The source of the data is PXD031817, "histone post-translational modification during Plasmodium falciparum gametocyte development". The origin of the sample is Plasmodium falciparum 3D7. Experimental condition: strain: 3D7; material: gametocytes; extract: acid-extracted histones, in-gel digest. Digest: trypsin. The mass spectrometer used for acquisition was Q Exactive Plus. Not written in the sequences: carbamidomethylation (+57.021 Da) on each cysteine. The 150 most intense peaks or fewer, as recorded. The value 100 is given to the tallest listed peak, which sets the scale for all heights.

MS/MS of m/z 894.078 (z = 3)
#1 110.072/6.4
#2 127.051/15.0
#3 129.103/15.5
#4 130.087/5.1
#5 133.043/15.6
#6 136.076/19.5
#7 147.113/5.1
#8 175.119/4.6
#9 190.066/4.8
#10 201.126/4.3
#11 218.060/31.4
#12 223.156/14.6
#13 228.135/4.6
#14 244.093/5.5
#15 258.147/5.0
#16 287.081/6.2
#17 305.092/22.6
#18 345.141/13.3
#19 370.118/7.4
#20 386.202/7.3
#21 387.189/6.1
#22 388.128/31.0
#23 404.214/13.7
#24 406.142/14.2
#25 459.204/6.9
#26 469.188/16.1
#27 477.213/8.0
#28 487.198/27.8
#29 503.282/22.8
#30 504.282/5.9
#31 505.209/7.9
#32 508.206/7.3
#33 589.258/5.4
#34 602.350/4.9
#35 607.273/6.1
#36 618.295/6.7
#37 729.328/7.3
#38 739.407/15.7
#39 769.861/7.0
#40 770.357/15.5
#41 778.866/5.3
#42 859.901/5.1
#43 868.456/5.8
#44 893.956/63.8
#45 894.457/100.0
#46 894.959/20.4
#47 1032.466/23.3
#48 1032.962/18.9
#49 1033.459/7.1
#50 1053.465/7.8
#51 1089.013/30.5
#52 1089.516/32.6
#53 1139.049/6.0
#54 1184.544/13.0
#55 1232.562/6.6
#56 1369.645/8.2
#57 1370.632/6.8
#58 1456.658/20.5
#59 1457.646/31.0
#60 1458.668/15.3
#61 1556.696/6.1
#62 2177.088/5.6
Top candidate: CGSTVITDQYVSGQDNSEHVVQEK
Estimated confidence: 0.99
Mods: only the fixed ones
Calculated mass: 2679.2082 Da
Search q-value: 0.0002
Taxon: Plasmodium falciparum
Precursor neutral mass: 2679.212 Da
Annotation: 147.113 (y1); 404.214 (y3); 503.282 (y4); 602.350 (y5); 739.407 (y6); 868.456 (y7); 1184.544 (y10); 1369.645 (y12); 1456.658 (y13); 859.901 (y15^2); 218.060 (b2); 305.092 (b3); 406.142 (b4); 505.209 (b5); 618.295 (b6); 129.103 (y1-H2O); 130.087 (y1-NH3); 258.147 (y2-H2O); 386.202 (y3-H2O); 387.189 (y3-NH3); 769.861 (y14-NH3^2); 287.081 (b3-H2O); 388.128 (b4-H2O); 487.198 (b5-H2O); 133.043 (a1); 190.066 (a2); 477.213 (a5); 201.126 (internal TV); 228.135 (internal VQ); 244.093 (internal DQ); 345.141 (internal TDQ); 508.206 (internal TDQY); 110.072 (immonium H); 136.076 (immonium Y); 504.282 (y4+i)